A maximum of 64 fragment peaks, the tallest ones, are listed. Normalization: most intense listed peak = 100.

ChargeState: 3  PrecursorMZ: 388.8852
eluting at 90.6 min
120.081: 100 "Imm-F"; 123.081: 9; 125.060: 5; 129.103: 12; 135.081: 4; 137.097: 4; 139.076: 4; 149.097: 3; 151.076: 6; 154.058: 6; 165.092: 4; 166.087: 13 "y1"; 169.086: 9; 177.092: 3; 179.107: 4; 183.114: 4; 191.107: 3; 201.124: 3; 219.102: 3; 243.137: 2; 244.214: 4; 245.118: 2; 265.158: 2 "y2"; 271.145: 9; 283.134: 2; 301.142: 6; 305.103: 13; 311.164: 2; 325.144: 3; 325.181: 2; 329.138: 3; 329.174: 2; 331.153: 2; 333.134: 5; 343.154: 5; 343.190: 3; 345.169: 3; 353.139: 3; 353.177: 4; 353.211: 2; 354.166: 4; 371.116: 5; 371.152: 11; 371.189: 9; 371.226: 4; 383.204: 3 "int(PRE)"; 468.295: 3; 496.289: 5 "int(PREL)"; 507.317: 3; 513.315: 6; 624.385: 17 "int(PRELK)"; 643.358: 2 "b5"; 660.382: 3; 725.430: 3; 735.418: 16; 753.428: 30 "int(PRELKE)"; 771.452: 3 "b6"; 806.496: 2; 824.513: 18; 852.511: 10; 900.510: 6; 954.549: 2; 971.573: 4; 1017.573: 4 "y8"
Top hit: FPRELKEVF - 98%
Chemical formula: C56H85N13O14
Monoisotopic mass: 1163.6339 Da
Intensity explained: 39%
Backbone bonds with an ion: 5 of 8
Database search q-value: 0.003
Measured neutral mass: 1163.634 Da
Order not shown by the fragments: P2-L5

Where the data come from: Biological source: Homo sapiens. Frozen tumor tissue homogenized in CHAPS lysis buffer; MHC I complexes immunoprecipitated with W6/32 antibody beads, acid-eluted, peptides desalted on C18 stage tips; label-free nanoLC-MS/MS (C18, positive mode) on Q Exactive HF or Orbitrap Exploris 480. The sample: material: lung tumor tissue; clinical group: non-small cell lung carcinoma; extract: MHC class I immunoprecipitation (W6/32), eluted peptides. Note that the peptides were measured with no protease digestion.